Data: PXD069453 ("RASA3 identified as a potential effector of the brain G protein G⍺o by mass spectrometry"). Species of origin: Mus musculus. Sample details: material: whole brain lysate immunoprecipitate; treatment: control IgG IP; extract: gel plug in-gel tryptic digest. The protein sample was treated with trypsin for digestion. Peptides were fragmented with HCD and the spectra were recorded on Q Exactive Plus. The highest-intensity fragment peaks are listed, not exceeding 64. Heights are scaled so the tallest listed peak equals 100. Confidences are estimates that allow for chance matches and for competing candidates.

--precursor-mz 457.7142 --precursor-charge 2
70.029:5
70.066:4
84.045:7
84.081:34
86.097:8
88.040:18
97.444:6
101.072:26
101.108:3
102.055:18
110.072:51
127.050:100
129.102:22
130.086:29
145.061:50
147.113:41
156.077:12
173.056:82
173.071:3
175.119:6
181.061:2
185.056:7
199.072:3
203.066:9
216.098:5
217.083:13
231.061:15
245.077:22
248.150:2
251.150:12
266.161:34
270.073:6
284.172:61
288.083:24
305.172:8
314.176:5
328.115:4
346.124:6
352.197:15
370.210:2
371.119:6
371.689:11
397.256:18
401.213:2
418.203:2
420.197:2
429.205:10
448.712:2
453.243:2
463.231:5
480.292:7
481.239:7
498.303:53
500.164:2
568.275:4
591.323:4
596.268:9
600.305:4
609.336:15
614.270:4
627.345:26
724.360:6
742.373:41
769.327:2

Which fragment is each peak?
147.113	y1+
284.172	y2+
397.256	y3+
498.303	y4+
627.345	y5+
314.176	y5++
742.373	y6+
371.689	y6++
429.205	y7++
173.056	b2+
288.083	b3+
129.102	y1-H2O+
130.086	y1-NH3+
266.161	y2-H2O+
480.292	y4-H2O+
609.336	y5-H2O+
305.172	y5-H2O++
724.360	y6-H2O+
420.197	y7-H2O++
270.073	b3-H2O+
500.164	b5-H2O+
145.061	a2+
448.712	precursor-H2O++
203.066	internal DD-CO
217.083	internal DE-CO
231.061	internal DD
245.077	internal DE
251.150	internal LH
328.115	internal DET-H2O
346.124	internal DET
352.197	internal TLH
481.239	internal ETLH
84.045	imm(E-H2O)
84.081	imm(K-NH3)
86.097	imm(L/I)
88.040	imm(D)
101.108	imm(K)
102.055	imm(E)
110.072	imm(H)

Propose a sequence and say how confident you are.
GDDETLHK (99%)

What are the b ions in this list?
b2 and b3.